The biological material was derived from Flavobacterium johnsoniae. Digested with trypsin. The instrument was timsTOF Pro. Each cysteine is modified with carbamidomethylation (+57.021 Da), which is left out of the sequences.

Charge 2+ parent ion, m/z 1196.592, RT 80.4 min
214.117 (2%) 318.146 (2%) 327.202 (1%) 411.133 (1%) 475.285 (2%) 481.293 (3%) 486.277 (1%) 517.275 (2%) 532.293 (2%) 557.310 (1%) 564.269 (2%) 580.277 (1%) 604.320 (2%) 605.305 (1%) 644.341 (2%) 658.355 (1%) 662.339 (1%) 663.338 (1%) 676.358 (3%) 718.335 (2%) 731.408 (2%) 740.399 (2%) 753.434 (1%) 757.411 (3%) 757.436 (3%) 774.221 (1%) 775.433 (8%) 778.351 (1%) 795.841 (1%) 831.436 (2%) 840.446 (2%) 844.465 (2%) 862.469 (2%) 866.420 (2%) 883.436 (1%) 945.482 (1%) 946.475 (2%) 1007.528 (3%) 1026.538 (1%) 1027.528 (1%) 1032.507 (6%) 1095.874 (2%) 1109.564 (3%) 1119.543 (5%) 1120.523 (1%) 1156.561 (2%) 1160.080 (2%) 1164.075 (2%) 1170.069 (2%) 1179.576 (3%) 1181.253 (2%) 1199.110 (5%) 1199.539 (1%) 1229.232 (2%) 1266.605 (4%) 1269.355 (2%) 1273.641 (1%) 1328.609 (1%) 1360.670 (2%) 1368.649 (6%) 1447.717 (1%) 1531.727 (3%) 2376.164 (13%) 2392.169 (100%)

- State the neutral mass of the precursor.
  Applying (m/z − 1.00728) × 2 yields 2391.169 Da.

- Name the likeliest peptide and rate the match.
  VNLFTSLSYTFSSNLNSENVR - 99%

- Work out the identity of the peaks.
  * 2392.169 = prec
* 775.433 = b7
* 1032.507 = y9
* 1119.543 = y10
* 1266.605 = y11
* 1007.528 = b9-H2O
* 757.436 = b7-H2O
* 1109.564 = b10-NH3
* 644.341 = b6-H2O
* 844.465 = b8-H2O
* 862.469 = b8
* 831.436 = y7
* 1360.670 = b12
* 214.117 = b2
* 517.275 = y4
* 718.335 = y6
* 557.310 = b5-H2O
* 662.339 = b6
* 1273.641 = b11
* 945.482 = y8
* 1447.717 = b13
* 327.202 = b3

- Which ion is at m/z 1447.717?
  The annotation at m/z 1447.717 is b13, which stands for the first 13 residues (VNLFTSLSYTFSS), charge 1+.